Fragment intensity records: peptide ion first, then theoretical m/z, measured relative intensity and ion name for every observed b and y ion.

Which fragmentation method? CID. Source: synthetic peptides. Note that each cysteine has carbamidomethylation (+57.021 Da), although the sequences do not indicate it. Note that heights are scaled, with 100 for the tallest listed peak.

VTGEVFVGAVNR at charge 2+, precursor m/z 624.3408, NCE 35
175.119	1	y1
201.123	4	b2
258.145	1	b3
289.162	10	y2
387.187	20	b4
388.230	18	y3
431.251	1	y8++
459.267	22	y4
486.256	29	b5
495.772	1	y9++
516.289	100	y5
524.283	6	y10++
574.807	8	y11++
615.357	77	y6
633.324	14	b6
732.393	49	b7
762.426	85	y7
789.414	12	b8
860.451	13	b9
861.494	39	y8
959.520	12	b10
990.537	2	y9
1047.558	25	y10
1073.563	3	b11
1148.606	1	y11

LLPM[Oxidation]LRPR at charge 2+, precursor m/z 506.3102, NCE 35
175.119	4	y1
227.175	5	b2
271.182	1	y4++
272.172	6	y2
324.228	1	b3
393.226	100	y6++
419.254	2	b7++
428.273	4	y3
449.768	9	y7++
471.264	3	b4
541.357	3	y4
584.348	1	b5
688.392	1	y5
740.449	5	b6
785.445	10	y6
837.502	3	b7
898.529	1	y7

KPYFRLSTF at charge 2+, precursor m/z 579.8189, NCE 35
166.086	1	y1
226.155	8	b2
267.134	4	y2
312.179	1	y5++
346.698	1	b5++
354.166	3	y3
389.218	2	b3
403.240	1	b6++
446.756	5	b7++
467.245	4	y7++
467.250	4	y4
497.279	12	b8++
515.771	55	y8++
536.287	2	b4
623.351	6	y5
692.388	2	b5
770.420	26	y6
805.472	1	b6
892.504	2	b7
933.483	38	y7
993.552	1	b8
1030.536	100	y8

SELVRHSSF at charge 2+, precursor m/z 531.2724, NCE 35
166.086	19	y1
217.082	28	b2
239.108	2	y4++
253.118	14	y2
293.171	1	b5++
317.159	1	y5++
330.166	23	b3
340.150	11	y3
361.701	10	b6++
366.693	5	y6++
405.217	61	b7++
423.235	86	y7++
429.234	5	b4
448.733	100	b8++
477.209	20	y4
487.756	10	y8++
585.336	25	b5
633.310	49	y5
722.394	36	b6
732.379	40	y6
809.426	17	b7
845.463	35	y7
896.458	9	b8
974.505	1	y8

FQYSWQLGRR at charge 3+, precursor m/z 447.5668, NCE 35
166.114	1	y2++
175.119	1	y1
251.166	1	y4++
276.134	13	b2
315.196	1	y5++
331.220	1	y2
388.242	1	y3
408.235	4	y6++
439.198	13	b3
451.751	1	y7++
501.326	1	y4
526.230	1	b4
533.283	100	y8++
583.791	2	b9++
597.312	11	y9++
712.309	1	b5
840.367	1	b6
953.452	1	b7

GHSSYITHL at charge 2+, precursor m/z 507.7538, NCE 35
195.088	56	b2
242.150	1	y4++
266.611	1	b5++
269.161	15	y2
282.120	12	b3
323.153	1	b6++
369.152	4	b4
370.208	15	y3
410.714	5	y7++
442.206	65	b8++
479.243	7	y8++
483.293	10	y4
532.215	4	b5
645.299	10	b6
646.356	10	y5
733.388	40	y6
746.347	12	b7
820.420	100	y7
883.406	2	b8

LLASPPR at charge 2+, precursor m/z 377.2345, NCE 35
175.119	1	y1
227.175	49	b2
264.150	1	y5++
272.172	1	y2
298.213	11	b3
320.692	1	y6++
369.224	13	y3
385.245	4	b4
456.257	17	y4
482.297	1	b5
527.294	100	y5
579.350	1	b6
640.378	2	y6

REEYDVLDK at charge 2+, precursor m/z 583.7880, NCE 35
262.140	27	y2
286.151	2	b2
289.632	1	b4++
375.224	13	y3
376.695	1	y6++
396.680	1	b6++
415.194	8	b3
453.222	1	b7++
474.292	64	y4
578.257	3	b4
589.319	1	y5
693.284	100	b5
752.383	7	y6
792.352	43	b6
881.425	2	y7
905.436	56	b7
1010.468	2	y8
1020.463	58	b8

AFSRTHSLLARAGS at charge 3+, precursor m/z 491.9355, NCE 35
163.071	1	y2
219.113	5	b2
231.127	1	y5++
231.627	1	b4++
234.108	1	y3
282.150	1	b5++
287.669	2	y6++
306.145	1	b3
344.211	1	y7++
350.680	27	b6++
387.727	3	y8++
390.210	6	y4
394.196	72	b7++
450.738	60	b8++
456.257	7	y9++
461.247	53	y5
462.246	24	b4
507.280	20	b9++
542.799	3	b10++
563.294	2	b5
574.331	88	y6
584.831	4	y11++
620.849	8	b11++
628.347	100	y12++
656.368	3	b12++
684.878	8	b13++
687.415	34	y7
700.353	21	b6
701.881	17	y13++
774.447	22	y8
787.385	4	b7
900.469	1	b8
911.506	1	y9
1012.553	1	y10
1013.553	1	b9
1084.590	1	b10